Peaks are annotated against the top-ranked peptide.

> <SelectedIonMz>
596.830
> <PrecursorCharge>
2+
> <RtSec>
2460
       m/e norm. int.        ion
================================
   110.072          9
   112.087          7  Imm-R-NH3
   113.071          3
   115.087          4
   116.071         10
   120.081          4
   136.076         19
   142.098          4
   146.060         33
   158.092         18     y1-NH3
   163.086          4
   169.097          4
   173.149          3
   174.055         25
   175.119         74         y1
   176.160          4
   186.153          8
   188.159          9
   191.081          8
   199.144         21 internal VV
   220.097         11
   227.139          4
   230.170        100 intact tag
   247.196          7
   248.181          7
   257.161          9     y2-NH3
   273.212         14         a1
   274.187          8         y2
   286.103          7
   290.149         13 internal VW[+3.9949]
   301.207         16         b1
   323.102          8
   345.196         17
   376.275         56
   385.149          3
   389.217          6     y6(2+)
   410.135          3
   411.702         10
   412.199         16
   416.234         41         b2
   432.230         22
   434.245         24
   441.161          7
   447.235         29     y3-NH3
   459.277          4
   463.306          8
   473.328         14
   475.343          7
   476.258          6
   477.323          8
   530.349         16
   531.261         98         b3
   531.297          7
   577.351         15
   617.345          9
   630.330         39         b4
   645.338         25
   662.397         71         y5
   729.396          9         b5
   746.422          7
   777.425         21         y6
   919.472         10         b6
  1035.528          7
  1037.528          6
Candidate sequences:
- [+229.1629]-ADDVVW[+3.9949]VR (confidence 90%)
Mods: a TMT 6/10/11-plex tag on the N-terminus and oxidation to kynurenine on W6
Calculated monoisotopic mass: 1191.6451 Da
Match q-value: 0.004
Protein: Aspartate--tRNA ligase, cytoplasmic (Dars1, Q922B2)
Protein's organism: Mus musculus
Measured neutral mass: 1191.645 Da
Stretches of unproven order: none

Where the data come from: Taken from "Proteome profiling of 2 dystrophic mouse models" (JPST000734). The sample analysed here came from Mus musculus. Proteome profiling of tibialis anterior muscle from wild-type C57BL/6 mice and two dystrophin-deficient Duchenne muscular dystrophy models (mdx and mdx52) at three ages, with three mice per group. Each age was analysed as one TMT10 set containing all three genotypes, then fractionated by peptide isoelectric focusing. Recorded for this sample: strain: C57BL/6 background; material: tibialis anterior muscle; health: mixed: healthy and Duchenne muscular dystrophy models; time: 16 weeks of age; multiplexed genotypes: wild type, mdx, mdx52 (3 mice each); fraction: IEF fraction 12. The digest was prepared with trypsin. Tandem mass spectra were obtained on Q Exactive by means of HCD fragmentation.